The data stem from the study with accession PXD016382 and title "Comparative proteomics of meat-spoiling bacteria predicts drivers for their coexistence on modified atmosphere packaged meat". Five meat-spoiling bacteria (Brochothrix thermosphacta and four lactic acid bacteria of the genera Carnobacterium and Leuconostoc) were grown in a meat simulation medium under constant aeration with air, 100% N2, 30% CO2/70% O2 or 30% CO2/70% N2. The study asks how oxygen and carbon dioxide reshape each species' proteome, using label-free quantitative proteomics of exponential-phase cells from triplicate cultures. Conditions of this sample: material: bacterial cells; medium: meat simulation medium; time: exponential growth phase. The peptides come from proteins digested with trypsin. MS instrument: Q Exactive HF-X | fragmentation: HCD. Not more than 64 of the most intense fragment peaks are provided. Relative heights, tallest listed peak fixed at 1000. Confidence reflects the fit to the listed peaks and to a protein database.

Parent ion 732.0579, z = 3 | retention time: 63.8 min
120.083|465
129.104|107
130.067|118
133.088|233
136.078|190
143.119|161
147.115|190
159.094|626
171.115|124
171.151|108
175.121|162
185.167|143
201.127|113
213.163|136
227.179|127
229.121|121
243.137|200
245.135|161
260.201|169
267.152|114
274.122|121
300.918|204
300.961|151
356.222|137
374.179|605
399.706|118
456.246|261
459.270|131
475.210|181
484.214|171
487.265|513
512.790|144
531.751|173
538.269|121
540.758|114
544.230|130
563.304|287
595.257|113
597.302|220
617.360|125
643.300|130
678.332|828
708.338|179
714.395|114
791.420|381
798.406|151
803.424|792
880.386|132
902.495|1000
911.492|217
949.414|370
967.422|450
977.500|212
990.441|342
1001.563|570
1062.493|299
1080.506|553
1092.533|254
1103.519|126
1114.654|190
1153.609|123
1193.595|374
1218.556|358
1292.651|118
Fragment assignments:
902.495	y8
803.424	y7
374.179	b7-H2O++
1001.563	y9
1080.506	b10
967.422	b9
1193.595	b11
949.414	b9-H2O
1062.493	b10-H2O
597.302	b11++
243.137	EI internal
147.115	y1
1114.654	y10
475.210	b9-H2O++
708.338	b6
531.751	b10-H2O++
484.214	b9++
260.201	y2
143.119	IG-CO internal
185.167	LV-CO internal
356.222	EII internal
213.163	LV internal
880.386	b8
227.179	LL internal
617.360	y5
171.115	IG internal
229.121	DI internal
1292.651	b12
540.758	b10++
201.127	SL internal
595.257	b5
129.104	y1-H2O
Best candidate: N(deam)HLNDIGDSLLVVADDEIIK
Confidence: 65%
Alternatives: NHLN(deam)DIGDSLLVVADDEIIK (prob. 30%)